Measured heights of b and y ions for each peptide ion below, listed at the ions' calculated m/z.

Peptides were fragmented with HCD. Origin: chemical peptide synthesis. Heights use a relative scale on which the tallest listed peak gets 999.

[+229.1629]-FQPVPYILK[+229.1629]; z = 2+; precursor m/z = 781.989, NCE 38
376.276 440 y1+
377.239 639 b1+
431.784 40 y5++
489.360 340 y2+
505.297 999 b2+
602.350 130 b3+
602.444 160 y3+
701.418 440 b4+
765.507 50 y4+
862.560 819 y5+
961.534 60 b6+
1058.681 270 y7+
1074.619 60 b7+
1186.740 20 y8+
1187.703 30 b8+

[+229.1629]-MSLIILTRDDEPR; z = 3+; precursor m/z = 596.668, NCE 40
175.119 370 y1+
272.172 999 y2+
361.211 70 b1+
401.214 130 y3+
448.243 170 b2+
516.241 80 y4+
561.327 350 b3+
631.268 50 y5+
636.881 50 b9++
674.411 330 b4+
694.394 350 b10++
714.396 40 y12++
758.916 110 b11++
787.495 130 b5+
900.579 30 b6+
1114.585 10 y9+

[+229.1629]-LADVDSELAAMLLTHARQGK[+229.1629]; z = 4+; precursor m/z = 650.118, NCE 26
463.280 125 y6++
485.620 125 y11+++
509.299 125 y12+++
513.804 375 y7++
546.994 125 y13+++
570.346 749 y8++
626.888 749 y9++
692.408 874 y10++
727.927 999 y11++
743.414 250 b5+
763.445 999 y12++
819.987 250 y13++
959.488 500 b7+

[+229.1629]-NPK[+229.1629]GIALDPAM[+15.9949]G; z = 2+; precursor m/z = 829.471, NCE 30
223.075 50 y2+
294.112 10 y3+
344.213 60 b1+
391.165 140 y4+
506.192 20 y5+
520.337 40 b6++
576.879 60 b7++
634.392 999 b8++
682.919 30 b9++
718.437 120 b10++
791.955 60 b11++
798.524 10 b3+
968.629 30 b5+
1039.666 20 b6+
1152.750 30 b7+
1267.777 120 b8+
1314.729 10 y11+

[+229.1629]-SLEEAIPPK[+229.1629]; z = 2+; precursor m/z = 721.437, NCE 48
317.202 639 b1+
376.276 869 y1+
430.286 290 b2+
473.328 709 y2+
559.329 599 b3+
570.381 440 y3+
688.371 999 b4+
759.409 410 b5+
872.493 40 b6+

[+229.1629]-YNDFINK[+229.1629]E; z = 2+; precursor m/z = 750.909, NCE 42
393.234 490 b1+
505.318 160 y2+
507.276 170 b2+
619.361 330 y3+
622.303 999 b3+
677.382 30 b7++
732.445 160 y4+
769.372 360 b4+
879.514 180 y5+
882.456 140 b5+
994.541 50 y6+
996.499 110 b6+
1108.584 90 y7+

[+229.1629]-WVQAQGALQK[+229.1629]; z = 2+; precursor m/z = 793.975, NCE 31
376.276 859 y1+
416.250 999 b1+
504.334 290 y2+
515.318 949 b2+
617.418 190 y3+
643.377 679 b3+
714.414 180 b4+
745.477 739 y5+
842.472 270 b5+
899.494 220 b6+
944.573 789 y7+
970.531 300 b7+
1072.631 679 y8+
1171.700 739 y9+
1211.673 240 b9+

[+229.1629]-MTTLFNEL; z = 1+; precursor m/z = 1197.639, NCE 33
361.211 420 b1+
462.258 440 b2+
522.256 10 y4+
563.306 999 b3+
676.390 959 b4+
823.459 569 b5+
937.501 370 b6+
1066.544 290 b7+

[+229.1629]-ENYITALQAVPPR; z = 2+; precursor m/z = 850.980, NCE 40
175.119 405 y1+
272.172 149 y2+
359.213 459 b1+
369.224 999 y3+
468.293 135 y4+
473.256 607 b2+
539.330 95 y5+
636.319 742 b3+
667.389 81 y6+
749.403 364 b4+
780.473 67 y7+
850.451 378 b5+
921.488 648 b6+
952.557 257 y9+
1034.572 351 b7+
1065.641 149 y10+
1162.631 203 b8+
1228.705 108 y11+
1233.668 122 b9+
1342.748 149 y12+

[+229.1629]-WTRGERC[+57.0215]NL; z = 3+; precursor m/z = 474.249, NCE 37
132.102 327 y1+
246.145 86 y2+
337.203 517 b3++
365.714 86 b4++
416.250 999 b1+
430.235 861 b5++
452.725 138 y7++
503.248 207 y8++
508.285 551 b6++
517.297 465 b2+
562.277 224 y4+
588.301 396 b7++
691.319 86 y5+
748.341 551 y6+
859.462 52 b5+

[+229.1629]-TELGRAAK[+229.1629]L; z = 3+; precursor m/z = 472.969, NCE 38
132.102 90 y1+
331.218 170 b1+
393.737 470 b5++
422.782 150 y6++
429.256 80 b6++
460.260 999 b2+
464.774 30 b7++
479.324 649 y7++
489.360 549 y2+
543.845 150 y8++
560.397 480 y3+
573.345 500 b3+
786.467 20 b5+
928.541 50 b7+

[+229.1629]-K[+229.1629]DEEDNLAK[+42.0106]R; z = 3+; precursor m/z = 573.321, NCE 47
175.119 639 y1+
294.218 40 b1++
345.224 80 y2+
351.731 460 b2++
416.262 220 y3+
480.774 120 b4++
529.346 90 y4+
538.287 999 b5++
595.309 749 b6++
643.389 509 y5+
651.851 60 b7++
702.455 30 b2+
758.416 130 y6+
887.458 80 y7+
1016.501 160 y8+
1075.567 40 b5+
1131.528 80 y9+
1189.610 60 b6+

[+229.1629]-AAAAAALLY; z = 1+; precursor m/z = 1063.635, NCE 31
301.207 80 b1+
372.244 140 b2+
443.282 260 b3+
514.319 410 b4+
585.356 609 b5+
656.393 999 b6+
769.477 699 b7+
882.561 240 b8+